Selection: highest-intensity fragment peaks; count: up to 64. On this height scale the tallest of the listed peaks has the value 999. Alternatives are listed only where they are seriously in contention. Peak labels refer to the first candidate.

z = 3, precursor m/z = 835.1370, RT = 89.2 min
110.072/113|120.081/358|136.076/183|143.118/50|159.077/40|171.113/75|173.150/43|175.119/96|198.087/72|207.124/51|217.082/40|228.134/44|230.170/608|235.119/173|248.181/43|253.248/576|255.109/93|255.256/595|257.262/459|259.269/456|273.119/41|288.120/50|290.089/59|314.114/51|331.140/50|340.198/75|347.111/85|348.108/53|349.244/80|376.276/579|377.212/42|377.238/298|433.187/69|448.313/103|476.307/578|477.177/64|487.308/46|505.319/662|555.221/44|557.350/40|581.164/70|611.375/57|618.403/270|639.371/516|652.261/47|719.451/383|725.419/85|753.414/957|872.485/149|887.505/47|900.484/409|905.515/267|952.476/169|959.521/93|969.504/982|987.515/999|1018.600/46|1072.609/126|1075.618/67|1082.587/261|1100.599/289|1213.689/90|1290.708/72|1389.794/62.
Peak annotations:
mz,ion
120.081,immonium F
136.076,immonium Y
143.118,int IG-28
159.077,int GT
171.113,int IG
217.082,int DT
228.134,int IGG
230.170,tag ion
273.119,int GGTG
288.120,int ADT
349.244,a1
376.276,y1
377.238,b1
448.313,a2
476.307,b2
487.308,y2-18
505.319,y2
611.375,a3
618.403,y3
639.371,b3
719.451,y4
725.419,a4
753.414,b4
872.485,a5
887.505,y6-18
900.484,b5
905.515,y6
959.521,a6
969.504,b6-18
987.515,b6
1018.600,y7
1072.609,a7
1075.618,y8
1082.587,b7-18
1100.599,b7
1213.689,b8
1290.708,y11
Likeliest peptide: (tmt)-FVYNFSIIGGTGLADTLEK(tmt)
How sure: 0.99
Mods: a TMT 6/10/11-plex tag on the N-terminus and a TMT 6/10/11-plex tag on K19 | Calculated monoisotopic mass: 2502.3776 Da | Precursor error: +4.6 ppm | Cleavages seen: 15 of 18 | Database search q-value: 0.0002 | From protein: Pathoproteinsis- protein 10 (KIW84_014349, A0A9D5BMI6) | Neutral mass: 2502.389 Da

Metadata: The sample is from Lathyrus oleraceus subsp. oleraceus. The sample: material: seed protein isolate. The protease used was trypsin. The measurements were made on Q Exactive.